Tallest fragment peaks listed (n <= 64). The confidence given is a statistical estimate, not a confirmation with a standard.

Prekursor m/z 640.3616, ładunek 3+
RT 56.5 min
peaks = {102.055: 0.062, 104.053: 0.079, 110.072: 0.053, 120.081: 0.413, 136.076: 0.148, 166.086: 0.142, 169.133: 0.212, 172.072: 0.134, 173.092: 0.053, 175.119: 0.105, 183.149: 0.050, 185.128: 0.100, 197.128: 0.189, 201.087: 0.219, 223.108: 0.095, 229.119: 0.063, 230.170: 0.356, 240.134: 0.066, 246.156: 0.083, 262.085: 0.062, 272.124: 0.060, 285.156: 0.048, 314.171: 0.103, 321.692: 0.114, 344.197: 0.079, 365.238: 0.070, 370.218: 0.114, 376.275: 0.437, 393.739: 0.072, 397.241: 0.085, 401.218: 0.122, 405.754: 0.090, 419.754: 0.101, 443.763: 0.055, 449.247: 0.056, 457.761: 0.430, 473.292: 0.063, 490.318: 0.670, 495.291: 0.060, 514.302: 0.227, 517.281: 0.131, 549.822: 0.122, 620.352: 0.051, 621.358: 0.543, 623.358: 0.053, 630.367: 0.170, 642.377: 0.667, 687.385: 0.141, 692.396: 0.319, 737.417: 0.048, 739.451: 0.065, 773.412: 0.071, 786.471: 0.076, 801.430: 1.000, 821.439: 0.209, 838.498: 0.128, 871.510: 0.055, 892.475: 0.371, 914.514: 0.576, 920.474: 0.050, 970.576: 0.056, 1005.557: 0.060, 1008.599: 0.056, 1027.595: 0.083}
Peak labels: y1+ +K(tmt) 376.275; y2+ +N 490.318; y3+ +M 621.358; y4+ +A 692.396; y5+ +E 821.439; y6+ +A 892.475; y7+ +I 1005.557; b3+ +(tmt)-DAT 517.281; b4+ +I 630.367; b5+ +G 687.385; b6+ +N 801.430; b7+ +I 914.514; b8+ +I 1027.595; y2-NH3+ 473.292; int. GN 172.072; int. AT 173.092; int. IA 185.128; int. AE 201.087; int. AEA 272.124; int. IGN 285.156; int. IAE 314.171; imm E 102.055; imm M 104.053; tag ion 230.170
Rank 1: (tmt)-DATIGNIIAEAMNK(tmt) (confidence 99%)
Elemental formula: C77[13C]8H145N19[15N]2O26S
Error: +1.6 ppm
Backbone bonds with an ion: 11 of 13
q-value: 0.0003
Source protein: Chaperonin GroEL (groL, A0A6P1ZMB9)
Residues: 154-167
Organism: Oceanidesulfovibrio marinus
Precursor neutral mass: 1918.063 Da
Cleavage: one end was not made by the enzyme
Stretches of unproven order: D1-T3

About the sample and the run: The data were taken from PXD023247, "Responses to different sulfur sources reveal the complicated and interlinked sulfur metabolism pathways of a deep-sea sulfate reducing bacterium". The sample under study is from Oceanidesulfovibrio marinus. Conditions of this sample: run type: fraction series; strain: CS1; material: cells. Enzymatic digestion was performed using trypsin. The mass spectrometer used was Q Exactive Plus, with HCD as the fragmentation method.